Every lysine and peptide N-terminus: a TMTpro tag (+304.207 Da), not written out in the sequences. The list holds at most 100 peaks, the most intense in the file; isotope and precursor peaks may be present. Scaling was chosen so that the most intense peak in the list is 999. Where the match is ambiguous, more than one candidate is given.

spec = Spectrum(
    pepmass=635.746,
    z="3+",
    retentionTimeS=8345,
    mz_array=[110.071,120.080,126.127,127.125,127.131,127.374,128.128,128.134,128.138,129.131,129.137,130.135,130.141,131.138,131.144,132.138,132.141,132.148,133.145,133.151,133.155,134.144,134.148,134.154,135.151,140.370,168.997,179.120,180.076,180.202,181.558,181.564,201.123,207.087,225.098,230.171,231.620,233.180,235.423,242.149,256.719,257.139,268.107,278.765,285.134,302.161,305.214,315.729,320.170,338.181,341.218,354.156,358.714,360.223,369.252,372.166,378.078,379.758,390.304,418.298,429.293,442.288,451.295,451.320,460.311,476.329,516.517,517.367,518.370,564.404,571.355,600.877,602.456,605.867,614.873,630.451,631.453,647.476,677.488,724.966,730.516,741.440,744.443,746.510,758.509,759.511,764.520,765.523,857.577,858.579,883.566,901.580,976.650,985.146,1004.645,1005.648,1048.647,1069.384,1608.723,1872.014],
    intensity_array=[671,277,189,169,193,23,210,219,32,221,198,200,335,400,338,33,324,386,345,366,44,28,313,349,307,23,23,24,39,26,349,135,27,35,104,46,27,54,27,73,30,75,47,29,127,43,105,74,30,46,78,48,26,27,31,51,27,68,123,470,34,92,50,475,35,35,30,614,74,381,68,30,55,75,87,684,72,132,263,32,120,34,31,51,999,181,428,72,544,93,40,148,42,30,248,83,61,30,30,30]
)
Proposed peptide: IVLQVFHSLLK
Posterior probability: 0.99
Mods: only the fixed ones
Formula: C79[13C]14H155N17[15N]4O20
Matched intensity: 89%
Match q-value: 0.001
Organism: Homo sapiens
Precursor neutral mass: 1904.216 Da
Marked peaks: y1 (451.320); y2 (564.404); y3 (677.488); y4 (764.520); y5 (901.580); y5(2+) (451.295); y6 (1048.647); b1 (418.298); b2 (517.367); b3 (630.451); b4 (758.509); b5 (857.577); b6 (1004.645); b7(2+) (571.355); b8(2+) (614.873); y4-H2O (746.510); y5-H2O (883.566); y5-H2O(2+) (442.288); b8-H2O(2+) (605.867); a1 (390.304); a3 (602.456); a4 (730.516); a6 (976.650); internal SL (201.123); internal HS-H2O (207.087); internal HS (225.098); internal LQ (242.149); internal FH-CO (257.139); internal FH (285.134); internal HSL-H2O (320.170); internal HSL (338.181); internal VLQ (341.218); internal FHS-H2O (354.156); internal FHS (372.166); imm. H (110.071); imm. F (120.080); intact tag (305.214); reporter ion (126.127); reporter ion (127.125); reporter ion (127.131); reporter ion (128.128); reporter ion (128.134); reporter ion (128.138); reporter ion (129.131); reporter ion (129.137); reporter ion (130.135); reporter ion (130.141); reporter ion (131.138); reporter ion (131.144); reporter ion (132.138); reporter ion (132.141); reporter ion (132.148); reporter ion (133.145); reporter ion (133.151); reporter ion (133.155); reporter ion (134.144); reporter ion (134.148); reporter ion (134.154); reporter ion (135.151); b2 13C (518.370); b3 13C (631.453); b4 13C (759.511); y4 13C (765.523); b5 13C (858.579); b6 13C (1005.648)

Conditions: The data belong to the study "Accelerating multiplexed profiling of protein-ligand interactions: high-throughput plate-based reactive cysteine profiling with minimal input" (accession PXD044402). The specimen is from Homo sapiens. The digestion used trypsin. Acquisition: HCD on Orbitrap Eclipse.